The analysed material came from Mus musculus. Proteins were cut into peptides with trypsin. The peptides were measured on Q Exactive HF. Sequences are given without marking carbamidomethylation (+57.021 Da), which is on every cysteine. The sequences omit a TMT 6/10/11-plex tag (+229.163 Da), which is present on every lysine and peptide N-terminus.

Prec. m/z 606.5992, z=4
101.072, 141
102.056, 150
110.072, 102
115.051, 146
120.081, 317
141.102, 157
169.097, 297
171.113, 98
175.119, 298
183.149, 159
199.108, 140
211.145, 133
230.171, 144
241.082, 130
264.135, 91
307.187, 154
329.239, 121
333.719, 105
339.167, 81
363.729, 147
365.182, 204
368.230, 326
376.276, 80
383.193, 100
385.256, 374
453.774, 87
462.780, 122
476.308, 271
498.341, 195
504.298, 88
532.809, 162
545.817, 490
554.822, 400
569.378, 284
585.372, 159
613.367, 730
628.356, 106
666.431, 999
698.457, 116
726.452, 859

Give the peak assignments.
y6 = 666.431 | b4 = 726.452 | b3 = 613.367 | b8-18^2 = 554.822 | y3 = 385.256 | y3-17 = 368.230 | imm(F) = 120.081 | y1 = 175.119 | int. PA = 169.097 | y5 = 569.378 | b2 = 476.308 | y4 = 498.341 | a3 = 585.372 | int. LP-28 = 183.149 | int. PA-28 = 141.102 | b3^2 = 307.187 | imm(E) = 102.056 | b4^2 = 363.729 | int. GG = 115.051 | whole tag = 230.171 | imm(Q) = 101.072 | int. PT = 199.108 | int. LP = 211.145 | b6^2 = 462.780 | b1 = 329.239 | a4 = 698.457 | b9-18^2 = 628.356 | y6^2 = 333.719 | imm(H) = 110.072 | int. IG = 171.113 | b7-18^2 = 504.298 | b6-18^2 = 453.774

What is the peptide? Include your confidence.
- VFHLPTTTFIGGQEPALPLR, 99%

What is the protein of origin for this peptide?
2-oxoglutarate dehydrogenase complex component E1 (Ogdh, Q60597), residues 185 to 204.

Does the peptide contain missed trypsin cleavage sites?
No.